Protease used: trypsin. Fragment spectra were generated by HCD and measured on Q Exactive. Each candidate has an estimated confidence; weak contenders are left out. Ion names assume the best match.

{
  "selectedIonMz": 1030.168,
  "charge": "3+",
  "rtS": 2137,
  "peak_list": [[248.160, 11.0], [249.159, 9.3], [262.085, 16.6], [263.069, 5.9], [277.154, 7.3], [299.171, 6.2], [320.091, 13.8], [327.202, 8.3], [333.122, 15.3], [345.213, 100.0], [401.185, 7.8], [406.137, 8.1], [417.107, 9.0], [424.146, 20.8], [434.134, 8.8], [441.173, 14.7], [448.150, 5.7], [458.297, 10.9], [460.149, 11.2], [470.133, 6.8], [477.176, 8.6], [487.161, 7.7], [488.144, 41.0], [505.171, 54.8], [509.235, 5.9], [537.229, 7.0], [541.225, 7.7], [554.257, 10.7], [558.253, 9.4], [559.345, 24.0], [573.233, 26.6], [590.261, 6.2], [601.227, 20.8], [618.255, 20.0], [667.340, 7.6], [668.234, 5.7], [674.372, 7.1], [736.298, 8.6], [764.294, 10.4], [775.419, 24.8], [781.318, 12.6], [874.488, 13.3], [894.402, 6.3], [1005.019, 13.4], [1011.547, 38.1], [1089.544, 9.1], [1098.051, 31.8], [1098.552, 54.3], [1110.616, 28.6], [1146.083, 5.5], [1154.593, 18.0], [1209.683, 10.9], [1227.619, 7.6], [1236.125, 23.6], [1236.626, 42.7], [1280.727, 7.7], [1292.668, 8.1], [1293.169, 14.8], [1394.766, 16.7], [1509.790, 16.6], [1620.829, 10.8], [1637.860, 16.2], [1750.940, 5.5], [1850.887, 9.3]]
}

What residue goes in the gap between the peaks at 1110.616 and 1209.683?
Observed difference: 99.067. Matching residue: valine (V). Residue mass: 99.068.

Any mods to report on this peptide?
Yes, the peptide has oxidation on M3.

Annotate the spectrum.
y2+ 248.160, y3+ 345.213, y4+ 458.297, y5+ 559.345, y6+ 674.372, y7+ 775.419, y8+ 874.488, y9+ 1011.547, y10+ 1110.616, y11+ 1209.683, y12+ 1280.727, y13+ 1394.766, y14+ 1509.790, y15+ 1637.860, y16+ 1750.940, y19++ 1005.019, y21++ 1098.051, y22++ 1154.593, y23++ 1236.125, y24++ 1292.668, b3+ 320.091, b4+ 434.134, b5+ 505.171, b6+ 618.255, b7+ 781.318, b8+ 894.402, y3-H2O+ 327.202, y15-NH3+ 1620.829, y21-NH3++ 1089.544, y22-NH3++ 1146.083, y23-NH3++ 1227.619, b4-NH3+ 417.107, b5-CH4SO+ 441.173, b5-H2O+ 487.161, b5-NH3+ 488.144, b6-CH4SO+ 554.257, b6-NH3+ 601.227, b7-NH3+ 764.294, a4+ 406.137, a5+ 477.176, a6+ 590.261, int(IY-CO) 249.159, int(M(ox)N) 262.085, int(DM(ox)) 263.069, int(IY) 277.154, int(NAI) 299.171, int(M(ox)NA) 333.122, int(DM(ox)NA) 448.150, y21++ isotope 1098.552, y23++ isotope 1236.626, y24++ isotope 1293.169

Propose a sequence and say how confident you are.
GDM(ox)NAIYIGEGSNIQDNAVVHVTDTLPTK
How sure: 0.99
Competing matches: none found

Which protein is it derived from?
Putative carbonic anhydrase (paaY, B5Y950, Coprothermobacter proteolyticus), residues 44 to 72.

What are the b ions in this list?
b3, b4, b5, b6, b7 and b8.

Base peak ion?
The ion at m/z 345.213 is y3+, corresponding to the last 3 residues (PTK), charge 1+.